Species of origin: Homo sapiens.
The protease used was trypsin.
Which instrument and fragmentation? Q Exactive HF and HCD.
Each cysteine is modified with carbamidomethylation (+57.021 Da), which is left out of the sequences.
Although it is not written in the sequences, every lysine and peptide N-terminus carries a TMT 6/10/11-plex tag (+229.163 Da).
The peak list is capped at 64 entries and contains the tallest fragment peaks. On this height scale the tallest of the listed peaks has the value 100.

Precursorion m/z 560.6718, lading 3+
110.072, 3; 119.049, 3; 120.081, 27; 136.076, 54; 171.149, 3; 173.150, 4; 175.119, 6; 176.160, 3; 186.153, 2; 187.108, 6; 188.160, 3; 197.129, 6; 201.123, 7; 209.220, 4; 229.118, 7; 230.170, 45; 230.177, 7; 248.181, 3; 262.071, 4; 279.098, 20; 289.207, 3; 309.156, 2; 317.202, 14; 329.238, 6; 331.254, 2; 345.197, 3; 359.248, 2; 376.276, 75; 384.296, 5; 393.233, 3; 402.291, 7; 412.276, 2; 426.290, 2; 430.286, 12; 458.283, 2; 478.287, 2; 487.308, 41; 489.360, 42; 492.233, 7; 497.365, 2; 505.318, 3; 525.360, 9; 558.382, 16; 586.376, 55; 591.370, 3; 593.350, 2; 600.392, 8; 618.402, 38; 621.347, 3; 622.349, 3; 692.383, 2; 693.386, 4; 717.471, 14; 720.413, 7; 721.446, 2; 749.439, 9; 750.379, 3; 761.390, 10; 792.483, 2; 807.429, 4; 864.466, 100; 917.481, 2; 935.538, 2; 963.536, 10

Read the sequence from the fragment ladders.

Taking the precursor at m/z 560.6718 with its charge of 3+, we get a neutral mass of 1678.994 Da.

From the C-terminus, the y series, with water plus one proton (19.018) as its origin:
y1 376.276: +357.258 = K(+229.16)
y2 489.360: +113.084 = L/I
y3 618.402: +129.042 = E
y4 717.471: +99.069 = V
From the final y ion to the whole peptide (MH+): 962.53 = an unresolved gap

b ladder from the N-terminus, baseline proton = 1.007:
b1 317.202: +316.195 = S with the terminal +229.16
b2 430.286: +113.084 = L/I
b3 487.308: +57.022 = G
b4 586.376: +99.068 = V
b5 749.439: +163.063 = Y
b6 864.466: +115.027 = D
b7 963.536: +99.070 = V

The matched peptide is SIGVYDVVELK, calculated mass 1678.991 Da. The mass differences alone cannot distinguish L from I.

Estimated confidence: near certain
Labelled peaks:
| m/z | ion |
|---|---|
| 864.466 | b6 |
| 376.276 | y1 |
| 586.376 | b4 |
| 136.076 | imm(Y) |
| 230.170 | whole tag |
| 489.360 | y2 |
| 487.308 | b3 |
| 618.402 | y3 |
| 279.098 | YD internal |
| 558.382 | a4 |
| 317.202 | b1 |
| 717.471 | y4 |
| 430.286 | b2 |
| 963.536 | b7 |
| 749.439 | b5 |
| 600.392 | y3-H2O |
| 201.123 | VE-CO internal |
| 229.118 | VE internal |
| 402.291 | a2 |
| 289.207 | a1 |
| 935.538 | a7 |
| 359.248 | y1-NH3 |
| 412.276 | b2-H2O |
| 721.446 | a5 |